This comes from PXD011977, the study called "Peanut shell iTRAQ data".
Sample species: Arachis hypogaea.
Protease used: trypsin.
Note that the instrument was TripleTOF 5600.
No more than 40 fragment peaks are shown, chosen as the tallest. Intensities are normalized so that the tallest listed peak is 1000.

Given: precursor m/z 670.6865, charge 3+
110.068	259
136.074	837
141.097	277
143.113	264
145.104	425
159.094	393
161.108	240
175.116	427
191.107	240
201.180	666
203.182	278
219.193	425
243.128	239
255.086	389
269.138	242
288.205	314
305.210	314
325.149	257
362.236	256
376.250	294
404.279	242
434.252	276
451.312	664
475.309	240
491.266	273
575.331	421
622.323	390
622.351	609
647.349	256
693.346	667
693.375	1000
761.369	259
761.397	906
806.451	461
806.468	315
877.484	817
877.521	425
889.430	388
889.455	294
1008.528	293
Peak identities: {"175.116": "y1", "288.205": "y2", "761.369": "y7", "889.430": "y8", "622.323": "b3", "693.375": "b4", "806.451": "b5", "877.484": "b6", "1008.528": "b7", "305.210": "whole tag"}
Suggested sequence: [+304.2054]-TSEALAMLQGEASELR - 99%
Elemental formula: C77[13C]7H144N23[15N]O30S | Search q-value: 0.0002